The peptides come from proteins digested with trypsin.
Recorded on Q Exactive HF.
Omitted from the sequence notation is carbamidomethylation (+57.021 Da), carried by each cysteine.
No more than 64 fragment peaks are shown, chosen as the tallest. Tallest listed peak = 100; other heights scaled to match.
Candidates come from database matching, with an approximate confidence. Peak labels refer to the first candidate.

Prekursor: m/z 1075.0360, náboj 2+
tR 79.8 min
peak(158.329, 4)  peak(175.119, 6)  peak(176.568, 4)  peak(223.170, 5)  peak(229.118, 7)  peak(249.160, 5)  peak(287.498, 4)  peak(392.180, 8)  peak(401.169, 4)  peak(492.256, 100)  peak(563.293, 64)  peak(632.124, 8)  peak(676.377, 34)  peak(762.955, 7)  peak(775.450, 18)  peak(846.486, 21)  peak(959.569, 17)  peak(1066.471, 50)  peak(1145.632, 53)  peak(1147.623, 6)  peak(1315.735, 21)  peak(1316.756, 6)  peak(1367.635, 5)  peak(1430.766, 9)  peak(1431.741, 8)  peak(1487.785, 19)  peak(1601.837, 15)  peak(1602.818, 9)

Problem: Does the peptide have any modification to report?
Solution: The answer is no.

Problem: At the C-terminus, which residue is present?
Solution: Arginine [R].

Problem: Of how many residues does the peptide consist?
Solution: The peptide has 21 residues.

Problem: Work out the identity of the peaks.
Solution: {"175.119": "y1 +R", "492.256": "y4 +PGY", "563.293": "y5 +A", "676.377": "y6 +L", "775.450": "y7 +V", "846.486": "y8 +A", "959.569": "y9 +L", "1145.632": "y11 +AD", "1315.735": "y13 +GI", "1430.766": "y14 +D", "1487.785": "y15 +G", "1601.837": "y16 +N", "229.118": "b2 +DI", "401.169": "b4 +GD"}

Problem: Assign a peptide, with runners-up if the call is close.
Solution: DIGDFNGDGIADLAVLAPGYR
Estimated confidence: 0.99

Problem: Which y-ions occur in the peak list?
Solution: y1, y4, y5, y6, y7, y8, y9, y11, y13, y14, y15 and y16.